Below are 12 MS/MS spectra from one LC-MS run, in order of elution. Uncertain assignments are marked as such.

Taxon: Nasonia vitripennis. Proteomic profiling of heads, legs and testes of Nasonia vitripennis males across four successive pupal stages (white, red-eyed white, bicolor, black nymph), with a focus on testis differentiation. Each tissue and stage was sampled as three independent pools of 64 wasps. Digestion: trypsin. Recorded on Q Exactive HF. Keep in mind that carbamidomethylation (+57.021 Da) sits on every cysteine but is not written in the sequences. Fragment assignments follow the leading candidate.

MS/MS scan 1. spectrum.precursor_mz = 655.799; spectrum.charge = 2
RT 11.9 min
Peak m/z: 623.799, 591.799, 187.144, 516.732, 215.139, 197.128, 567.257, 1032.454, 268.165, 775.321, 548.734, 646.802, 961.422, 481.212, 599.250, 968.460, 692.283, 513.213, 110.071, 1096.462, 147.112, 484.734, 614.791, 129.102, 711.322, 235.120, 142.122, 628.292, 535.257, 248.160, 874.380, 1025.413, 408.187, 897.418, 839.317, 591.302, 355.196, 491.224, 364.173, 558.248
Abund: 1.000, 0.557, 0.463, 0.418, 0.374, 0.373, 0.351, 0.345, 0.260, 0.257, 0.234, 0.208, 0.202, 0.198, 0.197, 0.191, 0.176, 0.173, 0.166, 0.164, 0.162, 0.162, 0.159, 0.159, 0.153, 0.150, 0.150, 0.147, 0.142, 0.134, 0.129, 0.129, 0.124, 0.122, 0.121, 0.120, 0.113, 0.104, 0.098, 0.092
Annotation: {"y1": 147.112, "y6": 692.283, "y7": 839.317, "y9": 1025.413, "y9 2+": 513.213, "y10": 1096.462, "y10 2+": 548.734, "y11 2+": 599.250, "b2": 215.139, "y1-H2O": 129.102, "y7-CH4SO": 775.321, "y9-CH4SO": 961.422, "y9-CH4SO 2+": 481.212, "y10-CH4SO": 1032.454, "y10-CH4SO 2+": 516.732, "y11-CH4SO 2+": 567.257, "b2-H2O": 197.128, "b3-H2O": 268.165, "b4-H2O": 355.196, "a2": 187.144, "p-CH4SO 2+": 623.799, "immonium H": 110.071}
What it could be:
1. ITASVM[Oxidation]HM[Dioxidation]GGMK | 40%
2. ITASVM[Oxidation]HMGGM[Dioxidation]K | 35%
3. ITASVMHM[Dioxidation]GGM[Oxidation]K | 10%
These differ only in where the modification sits.

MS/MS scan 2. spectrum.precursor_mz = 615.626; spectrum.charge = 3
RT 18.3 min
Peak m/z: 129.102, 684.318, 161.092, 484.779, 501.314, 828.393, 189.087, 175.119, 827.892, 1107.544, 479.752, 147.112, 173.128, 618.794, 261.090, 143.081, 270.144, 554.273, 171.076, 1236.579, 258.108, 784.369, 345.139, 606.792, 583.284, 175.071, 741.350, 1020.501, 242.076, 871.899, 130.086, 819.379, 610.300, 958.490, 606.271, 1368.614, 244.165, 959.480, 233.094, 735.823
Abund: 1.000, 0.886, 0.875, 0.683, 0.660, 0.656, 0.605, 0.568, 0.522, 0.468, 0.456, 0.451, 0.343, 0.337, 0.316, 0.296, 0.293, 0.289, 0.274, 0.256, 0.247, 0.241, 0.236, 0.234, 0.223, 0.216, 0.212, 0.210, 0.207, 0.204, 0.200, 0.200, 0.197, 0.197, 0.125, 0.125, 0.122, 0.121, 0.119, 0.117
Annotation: {"y1": 147.112, "y9": 1020.501, "y10": 1107.544, "y10 2+": 554.273, "y11": 1236.579, "y11 2+": 618.794, "y12 2+": 684.318, "y14 2+": 784.369, "y15 2+": 827.892, "b2": 189.087, "y1-H2O": 129.102, "y1-NH3": 130.086, "y15-NH3 2+": 819.379, "b2-H2O": 171.076, "b3-H2O": 258.108, "b4-H2O": 345.139, "a2": 161.092, "internal SS": 175.071, "internal ME-CO": 233.094, "internal ME": 261.090, "y15 2+ M+1": 828.393}
What it could be:
1. TSSSIMESSTTHTSMKK as its M+2 isotope | 90%

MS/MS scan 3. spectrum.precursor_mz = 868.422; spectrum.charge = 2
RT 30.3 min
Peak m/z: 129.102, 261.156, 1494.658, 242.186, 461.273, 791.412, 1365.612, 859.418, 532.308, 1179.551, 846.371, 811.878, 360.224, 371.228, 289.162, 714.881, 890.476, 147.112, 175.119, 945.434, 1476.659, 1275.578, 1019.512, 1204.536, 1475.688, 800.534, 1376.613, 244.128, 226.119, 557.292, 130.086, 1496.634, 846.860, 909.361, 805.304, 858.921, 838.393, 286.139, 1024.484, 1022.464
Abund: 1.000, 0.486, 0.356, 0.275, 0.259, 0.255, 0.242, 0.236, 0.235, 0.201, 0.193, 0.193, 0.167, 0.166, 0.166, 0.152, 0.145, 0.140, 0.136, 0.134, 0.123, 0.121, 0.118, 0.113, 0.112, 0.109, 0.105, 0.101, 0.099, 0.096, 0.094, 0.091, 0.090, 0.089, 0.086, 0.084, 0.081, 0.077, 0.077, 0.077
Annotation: {"y1": 147.112, "y2": 261.156, "y3": 360.224, "y4": 461.273, "y5": 532.308, "y7": 791.412, "y8": 890.476, "y9": 1019.512, "y10": 1179.551, "y12": 1365.612, "y13": 1494.658, "y14 2+": 811.878, "b2": 242.186, "b3": 371.228, "b5": 557.292, "b7": 846.371, "b8": 945.434, "b10": 1204.536, "b11": 1275.578, "b12": 1376.613, "b13": 1475.688, "y1-H2O": 129.102, "y1-NH3": 130.086, "y2-NH3": 244.128, "y13-H2O": 1476.659, "p-H2O 2+": 859.418}
What it could be:
1. LKEGECEVCVATVNK | 99%

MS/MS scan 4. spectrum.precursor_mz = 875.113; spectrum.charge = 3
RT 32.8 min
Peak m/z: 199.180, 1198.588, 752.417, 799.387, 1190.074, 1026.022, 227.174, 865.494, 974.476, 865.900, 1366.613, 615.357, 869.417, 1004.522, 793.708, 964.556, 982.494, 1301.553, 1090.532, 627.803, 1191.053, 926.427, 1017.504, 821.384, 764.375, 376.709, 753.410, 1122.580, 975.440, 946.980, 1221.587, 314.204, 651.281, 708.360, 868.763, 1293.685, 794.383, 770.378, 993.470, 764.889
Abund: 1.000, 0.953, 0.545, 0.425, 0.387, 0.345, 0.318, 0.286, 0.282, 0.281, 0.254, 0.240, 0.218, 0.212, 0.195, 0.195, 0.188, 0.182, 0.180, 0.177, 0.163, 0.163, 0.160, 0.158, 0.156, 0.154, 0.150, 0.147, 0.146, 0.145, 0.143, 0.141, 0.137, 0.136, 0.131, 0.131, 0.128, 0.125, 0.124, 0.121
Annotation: {"y5": 615.357, "y6": 752.417, "y6 2+": 376.709, "y7": 865.494, "y8": 964.556, "y12": 1293.685, "y17 2+": 946.980, "y18 2+": 982.494, "y19 2+": 1026.022, "y20 2+": 1090.532, "y21 3+": 770.378, "y22 2+": 1198.588, "y22 3+": 799.387, "b2": 227.174, "b3": 314.204, "y19-NH3 2+": 1017.504, "y22-NH3 2+": 1190.074, "b16-NH3 2+": 821.384, "a2": 199.180, "p-H2O 3+": 868.763}
What it could be:
1. LISEESANNKDQGNGTVLHQQLAR as its M+1 isotope | 90%

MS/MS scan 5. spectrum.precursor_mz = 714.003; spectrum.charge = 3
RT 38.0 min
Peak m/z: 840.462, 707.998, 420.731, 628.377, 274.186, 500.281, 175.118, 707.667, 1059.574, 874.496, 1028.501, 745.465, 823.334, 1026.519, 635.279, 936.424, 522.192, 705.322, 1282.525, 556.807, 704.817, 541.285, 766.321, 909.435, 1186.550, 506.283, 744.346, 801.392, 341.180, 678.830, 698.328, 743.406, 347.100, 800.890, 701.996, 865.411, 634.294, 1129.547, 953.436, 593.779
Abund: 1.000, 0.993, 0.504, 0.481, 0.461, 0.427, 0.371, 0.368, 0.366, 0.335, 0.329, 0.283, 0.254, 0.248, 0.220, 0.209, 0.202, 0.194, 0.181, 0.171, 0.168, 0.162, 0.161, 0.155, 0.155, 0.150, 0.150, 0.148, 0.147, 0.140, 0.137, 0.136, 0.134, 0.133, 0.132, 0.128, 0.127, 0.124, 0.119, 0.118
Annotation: {"y1": 175.118, "y2": 274.186, "y4": 500.281, "y5": 628.377, "y6": 743.406, "y7": 840.462, "y7 2+": 420.731, "y9": 1026.519, "y10": 1186.550, "y10 2+": 593.779, "y12 2+": 678.830, "y13 2+": 744.346, "y14 2+": 800.890, "y15 2+": 865.411, "b5-NH3": 522.192, "b6-H2O": 634.294, "b6-NH3": 635.279, "b7-NH3": 766.321, "b8-NH3": 823.334, "b9-NH3": 936.424, "b12-NH3": 1282.525, "p-H2O 3+": 707.667, "p-NH3 3+": 707.998, "internal PDK": 341.180, "internal CGE": 347.100, "y14 2+ M+1": 801.392}
What it could be:
1. QSGHELMGLCGEPDKPEVR as its M+1 isotope | 99%

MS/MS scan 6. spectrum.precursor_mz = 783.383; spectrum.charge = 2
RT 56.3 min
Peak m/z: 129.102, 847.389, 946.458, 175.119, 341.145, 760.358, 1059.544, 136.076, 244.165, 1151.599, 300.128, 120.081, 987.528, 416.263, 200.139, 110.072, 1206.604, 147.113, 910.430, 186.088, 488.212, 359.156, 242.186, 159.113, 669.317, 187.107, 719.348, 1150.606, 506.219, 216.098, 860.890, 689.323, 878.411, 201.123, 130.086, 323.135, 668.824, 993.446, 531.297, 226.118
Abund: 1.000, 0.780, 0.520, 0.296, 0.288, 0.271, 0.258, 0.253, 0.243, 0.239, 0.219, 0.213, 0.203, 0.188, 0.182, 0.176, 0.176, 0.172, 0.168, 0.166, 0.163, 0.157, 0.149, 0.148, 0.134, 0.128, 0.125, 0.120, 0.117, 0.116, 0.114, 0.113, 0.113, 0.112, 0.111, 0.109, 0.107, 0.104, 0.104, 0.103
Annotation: {"y1": 175.119, "y4": 416.263, "y8": 760.358, "y9": 847.389, "y10": 946.458, "y11": 1059.544, "y12": 1206.604, "b3": 359.156, "b4": 506.219, "b3-H2O": 341.145, "b4-H2O": 488.212, "internal VS-CO": 159.113, "internal VS": 187.107, "immonium F": 120.081}
What it could be:
1. ETQFLVSGGDDGAIR as its M+1 isotope | 99%

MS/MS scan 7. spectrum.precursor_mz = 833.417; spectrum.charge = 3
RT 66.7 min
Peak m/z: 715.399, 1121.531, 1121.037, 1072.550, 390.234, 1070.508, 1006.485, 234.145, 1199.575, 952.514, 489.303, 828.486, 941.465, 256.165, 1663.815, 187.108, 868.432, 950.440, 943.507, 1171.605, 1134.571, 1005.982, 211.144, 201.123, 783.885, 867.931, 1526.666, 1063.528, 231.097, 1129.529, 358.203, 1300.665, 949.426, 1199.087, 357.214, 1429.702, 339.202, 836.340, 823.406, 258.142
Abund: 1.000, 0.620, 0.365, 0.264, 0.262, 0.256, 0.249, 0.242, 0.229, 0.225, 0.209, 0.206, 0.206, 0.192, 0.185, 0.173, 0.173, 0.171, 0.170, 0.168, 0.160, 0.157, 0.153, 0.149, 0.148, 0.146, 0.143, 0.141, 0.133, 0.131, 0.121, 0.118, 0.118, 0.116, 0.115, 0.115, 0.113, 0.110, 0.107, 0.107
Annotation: {"y2": 234.145, "y4": 390.234, "y5": 489.303, "y7": 715.399, "y7 2+": 358.203, "y8": 828.486, "y9": 943.507, "y10": 1072.550, "y12": 1300.665, "y13": 1429.702, "y14 2+": 783.885, "y15": 1663.815, "y16 2+": 867.931, "y17 2+": 941.465, "y18 2+": 1005.982, "y19 2+": 1070.508, "y20 2+": 1121.037, "y22 2+": 1199.087, "b3": 256.165, "b4": 357.214, "y4-NH3 2+": 187.108, "y15-H2O 2+": 823.406, "b4-H2O": 339.202, "internal VT": 201.123, "internal IP": 211.144, "internal TE": 231.097, "internal GVT": 258.142, "y16 2+ M+1": 868.432, "y18 2+ M+1": 1006.485, "y20 2+ M+1": 1121.531}
What it could be:
1. VGVTEEFAPHEEVEDIPEVGVSK as its M+2 isotope | 99%

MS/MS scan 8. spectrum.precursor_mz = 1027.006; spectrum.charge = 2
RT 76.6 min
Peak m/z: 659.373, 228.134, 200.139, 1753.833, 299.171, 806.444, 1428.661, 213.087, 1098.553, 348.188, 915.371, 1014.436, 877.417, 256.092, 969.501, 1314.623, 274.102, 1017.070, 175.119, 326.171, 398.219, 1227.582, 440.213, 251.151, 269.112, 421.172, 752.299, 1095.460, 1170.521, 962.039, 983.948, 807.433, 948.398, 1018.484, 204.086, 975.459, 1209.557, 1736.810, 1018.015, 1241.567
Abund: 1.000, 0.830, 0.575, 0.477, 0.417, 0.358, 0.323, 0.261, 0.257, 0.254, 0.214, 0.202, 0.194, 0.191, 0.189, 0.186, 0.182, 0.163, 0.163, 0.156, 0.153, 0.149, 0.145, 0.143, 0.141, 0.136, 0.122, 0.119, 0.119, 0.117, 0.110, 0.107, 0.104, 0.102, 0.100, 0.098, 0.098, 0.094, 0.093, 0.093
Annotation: {"y3": 348.188, "y6": 659.373, "y7": 806.444, "y8": 969.501, "y9": 1098.553, "y10": 1227.582, "y11": 1314.623, "y12": 1428.661, "y15": 1753.833, "y15 2+": 877.417, "b2": 228.134, "b3": 299.171, "y15-NH3": 1736.810, "a2": 200.139, "internal PD": 213.087, "internal PDI": 326.171, "internal PDIN": 440.213}
What it could be:
1. NIAPDINSEEYFPTLNSK as its M+1 isotope | 99%

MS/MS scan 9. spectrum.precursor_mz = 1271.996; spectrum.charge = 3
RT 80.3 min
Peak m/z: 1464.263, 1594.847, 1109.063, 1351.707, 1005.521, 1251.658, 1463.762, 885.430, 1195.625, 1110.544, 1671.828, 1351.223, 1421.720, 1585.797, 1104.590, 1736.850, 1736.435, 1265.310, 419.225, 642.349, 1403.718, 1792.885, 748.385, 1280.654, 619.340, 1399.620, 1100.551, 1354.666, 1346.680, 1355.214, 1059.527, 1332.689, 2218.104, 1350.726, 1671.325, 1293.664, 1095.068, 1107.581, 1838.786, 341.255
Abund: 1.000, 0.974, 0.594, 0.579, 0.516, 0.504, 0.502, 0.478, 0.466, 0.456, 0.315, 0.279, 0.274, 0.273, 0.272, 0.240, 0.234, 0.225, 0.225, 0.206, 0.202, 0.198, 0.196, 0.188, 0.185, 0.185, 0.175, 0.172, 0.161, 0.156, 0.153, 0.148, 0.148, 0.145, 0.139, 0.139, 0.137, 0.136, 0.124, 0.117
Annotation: {"y4": 419.225, "y6": 619.340, "y7": 748.385, "y10": 1005.521, "y11": 1104.590, "y12": 1251.658, "y13": 1350.726, "y15": 1594.847, "y22 2+": 1195.625, "y25 2+": 1351.223, "y27 2+": 1463.762, "y31 2+": 1671.325, "b3": 341.255, "b6": 642.349, "b8": 885.430, "b10": 1110.544, "b13": 1421.720, "b19 2+": 1059.527, "b20 2+": 1109.063, "b23 2+": 1280.654, "b25 2+": 1403.718, "b20-NH3 2+": 1100.551, "p-NH3 3+": 1265.310, "y27 2+ M+1": 1464.263, "y31 2+ M+1": 1671.828}
What it could be:
1. VKIEGDNEPQPTIPREEGQVPFVFVGTVESISNAK as its M+3 isotope | 90%

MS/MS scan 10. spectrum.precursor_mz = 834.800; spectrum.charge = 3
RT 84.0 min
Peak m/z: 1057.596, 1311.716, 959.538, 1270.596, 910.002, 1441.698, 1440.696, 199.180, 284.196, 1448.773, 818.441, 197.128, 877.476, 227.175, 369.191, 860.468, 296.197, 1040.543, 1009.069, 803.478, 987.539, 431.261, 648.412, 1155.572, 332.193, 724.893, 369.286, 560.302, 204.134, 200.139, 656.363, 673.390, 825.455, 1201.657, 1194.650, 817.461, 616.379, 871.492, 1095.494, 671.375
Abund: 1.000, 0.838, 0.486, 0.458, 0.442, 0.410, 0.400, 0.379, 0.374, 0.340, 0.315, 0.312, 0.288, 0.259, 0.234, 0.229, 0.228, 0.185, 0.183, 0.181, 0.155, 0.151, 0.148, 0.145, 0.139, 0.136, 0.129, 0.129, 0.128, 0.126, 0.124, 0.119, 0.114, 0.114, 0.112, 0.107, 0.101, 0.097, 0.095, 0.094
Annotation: {"y6": 616.379, "y10": 987.539, "y13": 1311.716, "y13 2+": 656.363, "y14": 1448.773, "y14 2+": 724.893, "y17 2+": 860.468, "y18 2+": 910.002, "y19 2+": 959.538, "y20 2+": 1009.069, "y21 2+": 1057.596, "b3-H2O": 369.191, "internal PV": 197.128, "internal II-CO": 199.180, "internal II": 227.175, "internal GII": 284.196, "internal PVV": 296.197}
What it could be:
1. ISWPVVVATVHPNLGGWAGGIITR as its M+2 isotope | 90%

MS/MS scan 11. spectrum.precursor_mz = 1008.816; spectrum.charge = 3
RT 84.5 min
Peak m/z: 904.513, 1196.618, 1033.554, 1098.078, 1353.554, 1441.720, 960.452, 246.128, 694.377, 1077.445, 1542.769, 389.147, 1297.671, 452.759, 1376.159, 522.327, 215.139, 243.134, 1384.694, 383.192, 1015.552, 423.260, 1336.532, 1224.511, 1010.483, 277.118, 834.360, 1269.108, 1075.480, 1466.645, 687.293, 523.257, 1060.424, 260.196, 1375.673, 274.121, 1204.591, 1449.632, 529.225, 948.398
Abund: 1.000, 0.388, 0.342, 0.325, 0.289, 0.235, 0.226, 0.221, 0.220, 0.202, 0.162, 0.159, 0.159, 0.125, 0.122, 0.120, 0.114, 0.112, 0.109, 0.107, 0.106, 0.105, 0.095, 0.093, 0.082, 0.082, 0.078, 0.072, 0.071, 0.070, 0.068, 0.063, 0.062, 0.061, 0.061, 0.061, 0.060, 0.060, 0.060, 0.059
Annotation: {"y5": 523.257, "y10": 960.452, "y11": 1075.480, "y22 2+": 1204.591, "y25 2+": 1375.673, "b2": 274.121, "b3": 389.147, "a2": 246.128}
What it could be:
1. CIDVQEDVYELTLELKDPAGPDGGAYR as its M+1 isotope | 40%
2. CIDVQ[Deamidated]EDVYELTLELKDPAGPDGGAYR | 20%
The 1 Da shift has two readings: isotope or deamidation.

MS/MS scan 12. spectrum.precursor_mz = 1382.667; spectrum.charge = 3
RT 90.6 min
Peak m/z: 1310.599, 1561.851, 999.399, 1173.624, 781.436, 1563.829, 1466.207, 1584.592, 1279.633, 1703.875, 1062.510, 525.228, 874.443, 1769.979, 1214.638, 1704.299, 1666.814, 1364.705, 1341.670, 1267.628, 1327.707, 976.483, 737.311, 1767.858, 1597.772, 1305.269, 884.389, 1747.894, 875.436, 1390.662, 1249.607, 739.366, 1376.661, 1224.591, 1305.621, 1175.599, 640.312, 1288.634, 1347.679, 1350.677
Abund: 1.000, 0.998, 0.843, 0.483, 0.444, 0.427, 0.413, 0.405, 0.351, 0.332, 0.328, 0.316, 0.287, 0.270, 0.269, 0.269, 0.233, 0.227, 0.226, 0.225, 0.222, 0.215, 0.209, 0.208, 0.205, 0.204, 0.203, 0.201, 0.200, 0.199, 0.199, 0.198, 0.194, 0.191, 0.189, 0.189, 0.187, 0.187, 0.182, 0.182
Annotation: {"y6": 874.443, "y9": 1214.638, "y12": 1561.851, "y12 2+": 781.436, "y19 2+": 1173.624, "y21 2+": 1288.634, "y24 2+": 1466.207, "b7": 739.366, "b12": 1310.599, "y21-H2O 2+": 1279.633, "internal PPSEN": 525.228}
What it could be:
1. TLPPSENPDFDPEEDDPTLEASWPHLQLVYEFFLR as its M+2 isotope | 60%